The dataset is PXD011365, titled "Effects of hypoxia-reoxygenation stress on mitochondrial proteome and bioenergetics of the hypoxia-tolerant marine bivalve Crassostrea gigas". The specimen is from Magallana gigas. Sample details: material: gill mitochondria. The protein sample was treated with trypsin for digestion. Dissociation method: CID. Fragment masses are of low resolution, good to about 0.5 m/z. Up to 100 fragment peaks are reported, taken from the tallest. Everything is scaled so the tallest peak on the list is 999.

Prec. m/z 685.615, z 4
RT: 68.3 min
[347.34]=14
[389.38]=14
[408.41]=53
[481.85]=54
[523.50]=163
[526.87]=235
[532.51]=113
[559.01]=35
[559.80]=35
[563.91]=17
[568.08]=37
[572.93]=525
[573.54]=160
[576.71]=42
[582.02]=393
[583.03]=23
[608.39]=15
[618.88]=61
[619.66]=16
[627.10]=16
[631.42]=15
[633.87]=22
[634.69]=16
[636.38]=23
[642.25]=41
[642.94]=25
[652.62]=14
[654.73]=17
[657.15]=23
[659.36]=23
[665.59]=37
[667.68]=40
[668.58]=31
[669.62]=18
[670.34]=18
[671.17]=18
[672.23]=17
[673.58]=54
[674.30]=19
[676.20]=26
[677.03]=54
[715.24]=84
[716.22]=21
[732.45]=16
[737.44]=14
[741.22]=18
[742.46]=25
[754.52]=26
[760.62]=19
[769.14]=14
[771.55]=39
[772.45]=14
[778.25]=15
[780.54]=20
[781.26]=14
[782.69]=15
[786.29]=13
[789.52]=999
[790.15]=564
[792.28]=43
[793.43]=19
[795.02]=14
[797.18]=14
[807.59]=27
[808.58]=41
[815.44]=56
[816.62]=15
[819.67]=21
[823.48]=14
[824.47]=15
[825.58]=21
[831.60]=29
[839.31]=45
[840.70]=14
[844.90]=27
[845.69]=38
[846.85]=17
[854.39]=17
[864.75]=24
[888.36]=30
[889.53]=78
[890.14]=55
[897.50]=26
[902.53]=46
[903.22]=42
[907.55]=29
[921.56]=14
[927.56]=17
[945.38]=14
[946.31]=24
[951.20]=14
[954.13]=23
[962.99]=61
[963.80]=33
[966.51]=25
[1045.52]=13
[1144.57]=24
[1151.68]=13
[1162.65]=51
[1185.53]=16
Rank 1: DGHHIVGVFTVPDVN[+0.9840]GKPDPLALAAAK
How sure: 98%
Alternatives: -
Intensity explained: 50%
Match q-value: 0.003
Observed mass: 2738.431 Da
Residues the ladder does not order: D1-V6, G7-V8, P12-V14, N15-K17, P18-D19, P20-K27
What each peak is:
789.52,y16++
572.93,b11-H2O++
582.02,b11++
526.87,y16+++
523.50,b10-H2O++
532.51,b10++
889.53,y18++
962.99,y19++
815.44,b8
1162.65,b11
754.52,y8
966.51,y10
1144.57,b11-H2O
659.36,b6
633.87,y13++
816.62,b8 isotope